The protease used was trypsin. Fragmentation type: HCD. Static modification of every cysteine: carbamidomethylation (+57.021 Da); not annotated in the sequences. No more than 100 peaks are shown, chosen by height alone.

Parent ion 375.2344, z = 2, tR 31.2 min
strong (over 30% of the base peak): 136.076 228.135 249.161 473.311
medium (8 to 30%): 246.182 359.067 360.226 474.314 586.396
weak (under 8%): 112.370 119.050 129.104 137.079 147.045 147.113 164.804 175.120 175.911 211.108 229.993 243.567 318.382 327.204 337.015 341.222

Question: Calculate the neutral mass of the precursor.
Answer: By the relation M = (m/z − 1.00728) × 2, M is 748.454 Da.

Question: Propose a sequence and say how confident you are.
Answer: YIINVK, probability 0.99

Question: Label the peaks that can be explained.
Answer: y1-18 (129.104) | imm(Y) (136.076) | imm(Y) M+1 (137.079) | y1 (147.113) | int IN (228.135) | y2 (246.182) | a2 (249.161) | int INV (327.204) | int IIN (341.222) | y3 (360.226) | y4 (473.311) | y4 M+1 (474.314) | y5 (586.396)

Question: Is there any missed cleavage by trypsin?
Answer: No site was missed.

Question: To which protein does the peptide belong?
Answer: 26S proteasome regulatory subunit 7 (PSMC2, P35998), residues 111 to 116.